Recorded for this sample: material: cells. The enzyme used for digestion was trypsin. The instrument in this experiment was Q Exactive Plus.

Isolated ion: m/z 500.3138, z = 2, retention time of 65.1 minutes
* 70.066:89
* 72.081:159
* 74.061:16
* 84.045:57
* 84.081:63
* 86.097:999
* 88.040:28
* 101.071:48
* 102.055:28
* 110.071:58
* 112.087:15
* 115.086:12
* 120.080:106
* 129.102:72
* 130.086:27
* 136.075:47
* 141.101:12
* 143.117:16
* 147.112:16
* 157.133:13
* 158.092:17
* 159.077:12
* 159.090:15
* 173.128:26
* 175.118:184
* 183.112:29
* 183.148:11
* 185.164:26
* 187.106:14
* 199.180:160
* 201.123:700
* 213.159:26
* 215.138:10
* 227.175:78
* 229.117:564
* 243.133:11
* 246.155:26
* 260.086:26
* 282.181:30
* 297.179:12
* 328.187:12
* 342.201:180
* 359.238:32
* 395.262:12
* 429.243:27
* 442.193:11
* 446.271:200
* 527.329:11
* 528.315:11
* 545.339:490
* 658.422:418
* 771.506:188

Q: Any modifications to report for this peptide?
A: No, there is none to report.

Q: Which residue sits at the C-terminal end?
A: Arginine (R)

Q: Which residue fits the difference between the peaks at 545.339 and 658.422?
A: The gap is 113.083, which matches leucine or isoleucine (L/I), residue mass 113.084.

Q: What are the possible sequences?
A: DLLIVSLAR
Reliability: very strong

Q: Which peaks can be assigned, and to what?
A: 175.118 y1+, 246.155 y2+, 359.238 y3+, 446.271 y4+, 545.339 y5+, 658.422 y6+, 771.506 y7+, 229.117 b2+, 342.201 b3+, 158.092 y1-NH3+, 429.243 y4-NH3+, 527.329 y5-H2O+, 528.315 y5-NH3+, 88.040 a1+, 201.123 a2+, 185.164 int. IV-CO, 187.106 int. VS, 199.180 int. LL-CO, 213.159 int. IV, 227.175 int. LL, 72.081 imm V, 86.097 imm L/I, 112.087 imm R-NH3

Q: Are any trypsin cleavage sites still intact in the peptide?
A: No, none.

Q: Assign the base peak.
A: The identity of the m/z 86.097 peak is imm L/I: the immonium ion of leucine or isoleucine.

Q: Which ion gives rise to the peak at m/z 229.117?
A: m/z 229.117 = b2+; the first 2 residues (DL), charge 1+.